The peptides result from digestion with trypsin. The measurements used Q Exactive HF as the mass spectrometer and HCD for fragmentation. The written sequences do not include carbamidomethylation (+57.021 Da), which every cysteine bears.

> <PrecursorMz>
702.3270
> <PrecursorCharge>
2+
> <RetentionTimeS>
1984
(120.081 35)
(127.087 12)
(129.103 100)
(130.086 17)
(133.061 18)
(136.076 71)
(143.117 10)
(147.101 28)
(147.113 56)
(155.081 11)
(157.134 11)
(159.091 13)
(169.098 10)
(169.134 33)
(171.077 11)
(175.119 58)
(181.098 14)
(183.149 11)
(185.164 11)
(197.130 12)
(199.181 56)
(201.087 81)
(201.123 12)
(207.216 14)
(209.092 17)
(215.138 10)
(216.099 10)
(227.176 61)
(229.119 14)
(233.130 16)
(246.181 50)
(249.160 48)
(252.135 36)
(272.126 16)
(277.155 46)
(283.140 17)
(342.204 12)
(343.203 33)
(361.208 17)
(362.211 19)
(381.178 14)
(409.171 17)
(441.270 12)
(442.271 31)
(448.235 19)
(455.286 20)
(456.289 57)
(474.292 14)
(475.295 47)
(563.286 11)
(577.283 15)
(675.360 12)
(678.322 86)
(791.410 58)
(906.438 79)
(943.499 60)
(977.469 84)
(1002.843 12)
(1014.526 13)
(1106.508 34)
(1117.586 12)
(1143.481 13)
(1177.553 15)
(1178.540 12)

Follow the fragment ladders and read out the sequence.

The uncharged mass of the precursor at m/z 702.3270 (2+) is 1402.639 Da.

The y ladder begins at 19.018 (water plus a proton) and is read from the C-terminus:
y1 175.119: +156.101 = R
y3 448.235: +273.116 = perhaps C(+57.02) + L/I, or S + W (order unknown)
y4 577.283: +129.048 = E
y5 678.322: +101.039 = T
y6 791.410: +113.088 = L/I
y7 906.438: +115.028 = D
y8 977.469: +71.031 = A
y9 1106.508: +129.039 = E
y10 1177.553: +71.045 = A
MH+ exceeds the last y ion by 226.09, corresponding to perhaps E + P (order unknown)

Sequence with mass gaps: <gap 226.09>AEADLTE<gap 273.116>R. Each L may be isoleucine.

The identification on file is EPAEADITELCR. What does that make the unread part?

EP accounts for the 226.09 gap (calc. 226.095).
LC[Carbamidomethyl] accounts for the 273.116 gap (calc. 273.115).
Whole peptide: calculated 1402.640 Da, measured 1402.639.

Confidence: 0.99
Identified fragments: {"175.119": "y_1", "209.092": "b_2-H2O", "272.126": "AEA internal", "409.171": "b_4-H2O", "448.235": "y_3", "577.283": "y_4", "678.322": "y_5", "791.410": "y_6", "906.438": "y_7", "977.469": "y_8", "1106.508": "y_9", "1177.553": "y_10"}